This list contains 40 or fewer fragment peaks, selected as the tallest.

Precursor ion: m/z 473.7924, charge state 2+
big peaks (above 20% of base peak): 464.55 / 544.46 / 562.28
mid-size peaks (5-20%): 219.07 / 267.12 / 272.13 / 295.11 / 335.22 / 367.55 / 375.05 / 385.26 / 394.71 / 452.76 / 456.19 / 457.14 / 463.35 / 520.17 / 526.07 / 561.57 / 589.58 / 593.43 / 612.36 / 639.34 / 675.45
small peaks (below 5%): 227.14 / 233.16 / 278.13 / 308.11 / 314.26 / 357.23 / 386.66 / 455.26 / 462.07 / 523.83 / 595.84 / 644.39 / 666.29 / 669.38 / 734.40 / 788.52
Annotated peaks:
272.13,b3
278.13,y2
335.22,y3
357.23,a4
385.26,b4
394.71,y7++
463.35,y4
464.55,p-H2O++
562.28,y5
612.36,b6
669.38,b7
675.45,y6
788.52,y7
ID: SALIVQGPR[Label:13C(6)] [high, 99%]
Chemical formula: C35[13C]6H73N13O12
Explained intensity: 55%
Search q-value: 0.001
Species: Homo sapiens
Order taken from the database: S1-A2, P8-R9

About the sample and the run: The sample comes from Homo sapiens. Sample conditions: strain: Flp-In T-REx 293; material: cells; time: 3 h induction. Proteins were proteolysed with trypsin. Measurements were performed with LTQ Orbitrap Elite as the instrument. Expect fragment mass errors of up to 0.5 m/z.